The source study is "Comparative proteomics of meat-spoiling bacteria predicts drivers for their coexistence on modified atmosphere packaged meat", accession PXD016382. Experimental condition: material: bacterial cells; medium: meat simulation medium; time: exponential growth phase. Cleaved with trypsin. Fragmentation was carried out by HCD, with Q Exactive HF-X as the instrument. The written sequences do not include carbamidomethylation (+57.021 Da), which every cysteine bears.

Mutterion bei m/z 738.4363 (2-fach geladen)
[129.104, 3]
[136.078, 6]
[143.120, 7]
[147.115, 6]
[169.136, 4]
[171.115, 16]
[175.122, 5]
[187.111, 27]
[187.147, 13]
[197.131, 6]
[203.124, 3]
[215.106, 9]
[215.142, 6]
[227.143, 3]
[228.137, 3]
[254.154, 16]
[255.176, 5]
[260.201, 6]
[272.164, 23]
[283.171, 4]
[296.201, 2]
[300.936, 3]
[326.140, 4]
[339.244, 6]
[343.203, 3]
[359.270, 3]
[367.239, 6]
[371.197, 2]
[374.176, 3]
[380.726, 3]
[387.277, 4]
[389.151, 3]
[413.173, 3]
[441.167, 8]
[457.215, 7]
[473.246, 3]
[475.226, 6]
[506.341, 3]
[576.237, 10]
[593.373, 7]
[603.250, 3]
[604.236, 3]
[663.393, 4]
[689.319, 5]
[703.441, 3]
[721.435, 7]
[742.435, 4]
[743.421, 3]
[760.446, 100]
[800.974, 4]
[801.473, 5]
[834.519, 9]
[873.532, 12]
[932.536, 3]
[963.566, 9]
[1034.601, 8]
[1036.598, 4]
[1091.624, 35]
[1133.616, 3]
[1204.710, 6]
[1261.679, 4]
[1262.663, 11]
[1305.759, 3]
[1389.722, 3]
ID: VATLGAELQSFVLK
Estimated probability: 99%
Molecular formula: C68H114N16O20; Calculated monoisotopic mass: 1474.8395 Da; Precursor mass error: +12.5 ppm; Bonds covered: 12 of 13; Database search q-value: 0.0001; Observed mass: 1474.858 Da
Marked peaks:
m/z 129.104: y1-H2O
m/z 143.120: a2
m/z 147.115: y1
m/z 171.115: b2
m/z 254.154: b3-H2O
m/z 260.201: y2
m/z 272.164: b3
m/z 343.203: int ATLG
m/z 359.270: y3
m/z 367.239: b4-H2O
m/z 371.197: int ELQ
m/z 506.341: y4
m/z 593.373: y5
m/z 721.435: y6
m/z 834.519: y7
m/z 963.566: y8
m/z 1034.601: y9
m/z 1091.624: y10
m/z 1204.710: y11
m/z 1305.759: y12